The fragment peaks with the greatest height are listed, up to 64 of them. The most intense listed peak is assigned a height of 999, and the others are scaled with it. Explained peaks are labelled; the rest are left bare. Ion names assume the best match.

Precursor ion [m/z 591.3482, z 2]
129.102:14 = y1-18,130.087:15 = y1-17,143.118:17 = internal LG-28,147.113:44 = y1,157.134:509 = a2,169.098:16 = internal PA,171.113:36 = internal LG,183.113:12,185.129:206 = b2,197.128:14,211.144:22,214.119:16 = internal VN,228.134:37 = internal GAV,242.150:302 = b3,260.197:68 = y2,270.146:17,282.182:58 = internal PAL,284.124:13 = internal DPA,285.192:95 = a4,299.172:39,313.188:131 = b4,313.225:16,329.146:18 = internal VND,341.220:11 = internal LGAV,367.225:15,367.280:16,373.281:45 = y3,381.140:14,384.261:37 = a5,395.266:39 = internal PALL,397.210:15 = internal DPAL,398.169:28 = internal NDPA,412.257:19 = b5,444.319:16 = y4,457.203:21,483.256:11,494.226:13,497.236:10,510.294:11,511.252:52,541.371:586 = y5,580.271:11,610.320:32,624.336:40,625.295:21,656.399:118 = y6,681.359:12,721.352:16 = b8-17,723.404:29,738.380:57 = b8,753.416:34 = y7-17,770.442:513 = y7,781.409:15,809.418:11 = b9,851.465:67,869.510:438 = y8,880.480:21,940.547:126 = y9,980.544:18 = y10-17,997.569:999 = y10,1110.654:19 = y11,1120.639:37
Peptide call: ALGAVNDPALLK
Assignment confidence: secure
Other contenders: -
Modifications: none | Chemical formula: C53H92N14O16 | Calculated mass: 1180.6816 Da | Mass error: +0.2 ppm | Cleavages seen: 11 of 11 | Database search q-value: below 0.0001 | Protein's organism: Trichoplusia ni | Observed mass: 1180.682 Da | Order not shown by the fragments: none

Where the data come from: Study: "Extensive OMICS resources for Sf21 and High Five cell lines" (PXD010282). The study's record names Spodoptera frugiperda and Trichoplusia ni. Experimental condition: strain: High Five; material: cells; extract: tryptic peptides, high pH reversed-phase prefractionated; method: MaxQuant Andromeda peak list, HCD FTMS. The digest was prepared with trypsin. Fragments with a clear isotope pattern were recalculated as singly charged ions.